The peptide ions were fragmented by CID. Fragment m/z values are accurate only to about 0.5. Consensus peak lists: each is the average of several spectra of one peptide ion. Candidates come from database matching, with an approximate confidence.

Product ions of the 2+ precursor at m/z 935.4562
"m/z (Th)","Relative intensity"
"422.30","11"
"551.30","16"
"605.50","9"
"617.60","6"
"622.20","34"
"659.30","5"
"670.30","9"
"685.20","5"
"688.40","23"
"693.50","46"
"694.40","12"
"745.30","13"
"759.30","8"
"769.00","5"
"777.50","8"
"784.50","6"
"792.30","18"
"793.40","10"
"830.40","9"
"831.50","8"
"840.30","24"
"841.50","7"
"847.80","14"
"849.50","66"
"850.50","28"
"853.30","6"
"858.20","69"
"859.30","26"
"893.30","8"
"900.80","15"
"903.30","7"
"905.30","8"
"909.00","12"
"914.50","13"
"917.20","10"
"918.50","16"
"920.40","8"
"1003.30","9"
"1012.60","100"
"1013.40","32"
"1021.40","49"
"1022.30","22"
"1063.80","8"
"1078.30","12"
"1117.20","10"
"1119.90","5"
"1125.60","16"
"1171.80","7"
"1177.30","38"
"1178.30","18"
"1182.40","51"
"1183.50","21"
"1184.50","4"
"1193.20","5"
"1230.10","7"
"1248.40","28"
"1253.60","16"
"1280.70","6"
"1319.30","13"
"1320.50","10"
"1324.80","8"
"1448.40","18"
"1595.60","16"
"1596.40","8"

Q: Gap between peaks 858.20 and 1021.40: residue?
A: The spacing of 163.20 matches tyrosine (Y), whose residue mass is 163.06.

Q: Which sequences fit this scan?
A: GVEMEAAGIYGVAAEFGAK (99%)

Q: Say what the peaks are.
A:
422.30 y4
551.30 y5 +E
622.20 y6 +A
693.50 y7 +A
792.30 y8 +V
849.50 y9 +G
1012.60 y10 +Y
1125.60 y11 +I
1182.40 y12 +G
1253.60 y13 +A
1324.80 y14 +A
688.40 b7
745.30 b8 +G
858.20 b9 +I
1021.40 b10 +Y
1078.30 b11 +G
1177.30 b12 +V
1248.40 b13 +A
1319.30 b14 +A
1448.40 b15 +E
1595.60 b16 +F
670.30 b7-H2O
840.30 b9-H2O
1003.30 b10-H2O
694.40 y7 iso1
793.40 y8 iso1
850.50 y9 iso1
859.30 b9 iso1
1013.40 y10 iso1
1022.30 b10 iso1
1178.30 b12 iso1
1183.50 y12 iso1
1320.50 b14 iso1
1596.40 b16 iso1